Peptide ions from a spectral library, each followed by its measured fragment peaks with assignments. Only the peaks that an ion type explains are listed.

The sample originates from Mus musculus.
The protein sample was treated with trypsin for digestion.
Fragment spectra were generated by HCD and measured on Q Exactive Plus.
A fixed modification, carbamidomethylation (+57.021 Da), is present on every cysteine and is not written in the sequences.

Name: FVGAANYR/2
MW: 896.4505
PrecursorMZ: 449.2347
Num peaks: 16
72.08 67 imm V
87.06 14 imm N
112.09 5 imm R-17
120.08 100 imm F
136.08 35 imm Y
158.09 6 y1-17
175.12 32 y1
219.15 55 a2
247.14 6 b2
304.16 4 b3
321.16 4 y2-17
452.23 4 y3
523.26 8 y4
594.30 5 y5
651.32 81 y6
750.39 6 y7
How sure: 98%

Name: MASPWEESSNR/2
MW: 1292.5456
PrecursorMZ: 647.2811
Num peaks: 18
102.05 33 imm E
104.05 39 imm M
158.09 7 y1-17
159.09 21 imm W
175.09 40 a2
175.12 62 y1
203.08 53 b2
290.12 18 b3
413.18 10 int. PWE
463.22 27 y4
502.72 71 y8^2
537.24 26 y9-18^2
592.27 56 y5
721.31 100 y6
907.39 70 y7
1004.44 90 y8
1091.47 43 y9
1162.50 16 y10
How sure: 99%